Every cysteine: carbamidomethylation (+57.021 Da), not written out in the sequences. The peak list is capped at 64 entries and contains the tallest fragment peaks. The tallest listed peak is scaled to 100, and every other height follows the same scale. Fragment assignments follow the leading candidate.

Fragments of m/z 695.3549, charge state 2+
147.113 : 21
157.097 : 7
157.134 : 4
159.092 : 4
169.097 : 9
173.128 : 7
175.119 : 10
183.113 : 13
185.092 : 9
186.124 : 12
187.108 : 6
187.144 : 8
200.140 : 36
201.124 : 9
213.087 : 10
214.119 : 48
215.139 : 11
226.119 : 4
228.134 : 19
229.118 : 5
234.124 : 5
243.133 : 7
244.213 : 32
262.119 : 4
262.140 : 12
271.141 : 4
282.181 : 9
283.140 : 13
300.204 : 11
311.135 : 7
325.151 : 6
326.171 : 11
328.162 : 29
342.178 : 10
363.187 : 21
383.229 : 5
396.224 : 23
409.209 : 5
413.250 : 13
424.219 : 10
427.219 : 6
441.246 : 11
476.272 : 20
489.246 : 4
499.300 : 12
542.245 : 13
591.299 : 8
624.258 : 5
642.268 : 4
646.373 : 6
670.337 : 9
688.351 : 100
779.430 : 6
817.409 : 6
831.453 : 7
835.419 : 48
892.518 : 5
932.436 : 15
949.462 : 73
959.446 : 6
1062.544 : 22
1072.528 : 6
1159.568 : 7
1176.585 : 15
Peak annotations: {"y6": 688.351, "y8": 949.462, "b3": 214.119, "y7": 835.419, "NI-CO internal": 200.140, "b4": 328.162, "y9": 1062.544, "y1": 147.113, "y3": 363.187, "y4": 476.272, "NI internal": 228.134, "y10": 1176.585, "y8-NH3": 932.436, "PDLTD internal": 542.245, "a5": 413.250, "y2": 262.140, "a3": 186.124, "LT internal": 215.139, "b5": 441.246, "PDL internal": 326.171, "b5-NH3": 424.219, "PD internal": 213.087, "NIN internal": 342.178, "y6-H2O": 670.337, "PD-CO internal": 185.092, "DL-CO internal": 201.124, "y5": 591.299, "LT-CO internal": 187.144, "GV internal": 157.097, "y10-NH3": 1159.568, "b4-NH3": 311.135, "y7-H2O": 817.409, "PDLT internal": 427.219, "NF-CO internal": 234.124, "y7-H2O(2+)": 409.209, "DL internal": 229.118, "NINF internal": 489.246, "GVN internal": 271.141, "NF internal": 262.119}
Possible sequences:
* GGVNINFPDLTDK 99%
Molecular formula: C61H96N16O21; Mass error: +1.2 ppm; Intensity explained: 76%; Bond coverage: 10 of 12; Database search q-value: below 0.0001; Protein match: Short chain dehydrogenase family protein (EHI_158310, C4M2F0); Species: Entamoeba histolytica

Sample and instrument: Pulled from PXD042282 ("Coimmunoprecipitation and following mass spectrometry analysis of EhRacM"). Material from Entamoeba histolytica HM-1:IMSS was analysed. Conditions of this sample: strain: HM-1:IMSS; material: trophozoites; genotype: HA-EhRacM overexpression; treatment: DSP crosslinking; medium: BIS medium; extract: anti-HA co-immunoprecipitation eluate. Digest: trypsin. Measured on Orbitrap Fusion Lumos.